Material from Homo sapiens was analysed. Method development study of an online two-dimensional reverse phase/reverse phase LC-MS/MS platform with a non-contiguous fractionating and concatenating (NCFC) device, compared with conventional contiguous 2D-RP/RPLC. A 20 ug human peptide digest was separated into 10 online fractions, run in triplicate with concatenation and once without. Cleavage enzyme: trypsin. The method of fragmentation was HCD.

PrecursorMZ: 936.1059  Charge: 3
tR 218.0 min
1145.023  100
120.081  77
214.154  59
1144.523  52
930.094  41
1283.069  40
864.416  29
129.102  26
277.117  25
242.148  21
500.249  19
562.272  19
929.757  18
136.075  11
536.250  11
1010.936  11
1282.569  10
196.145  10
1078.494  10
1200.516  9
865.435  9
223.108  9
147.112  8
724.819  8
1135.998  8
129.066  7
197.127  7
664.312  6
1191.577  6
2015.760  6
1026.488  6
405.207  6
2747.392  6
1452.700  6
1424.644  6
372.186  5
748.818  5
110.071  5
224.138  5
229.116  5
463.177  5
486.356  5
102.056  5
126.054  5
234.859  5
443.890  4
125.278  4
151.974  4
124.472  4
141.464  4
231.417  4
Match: QIFEPGLGMEHC(+57.02)DTLNVSLQMGSNK with an M+1 precursor
Certainty: 0.90
Chemical formula: C118H189N33O40S3; Source protein: Calponin-1 (CNN1, P51911); Species: Homo sapiens; Precursor neutral mass: 2805.296 Da (M+1 peak); Stretches of unproven order: Q1-I2, F3-E4, P5-L7, G8-V17, S18-L19, G22-N24
Matched peaks:
| m/z | ion |
|---|---|
| 102.056 | E immonium |
| 110.071 | H immonium |
| 120.081 | F immonium |
| 129.102 | y1-H2O |
| 147.112 | y1 |
| 214.154 | a2 |
| 224.138 | b2-H2O |
| 242.148 | b2 |
| 277.117 | int. FE |
| 372.186 | b3-NH3 |
| 405.207 | y4 |
| 500.249 | b4-H2O |
| 536.250 | y5 |
| 664.312 | y6 |
| 748.818 | b13-H2O²⁺ |
| 864.416 | y8 |
| 929.757 | prec-H2O³⁺ |
| 930.094 | prec-NH3³⁺ |
| 1010.936 | y18²⁺ |
| 1135.998 | y21-NH3²⁺ |
| 1144.523 | y21²⁺ |
| 1145.023 | y21²⁺ iso1 |
| 1200.516 | y22-NH3²⁺ |
| 1282.569 | y23²⁺ |
| 1283.069 | y23²⁺ iso1 |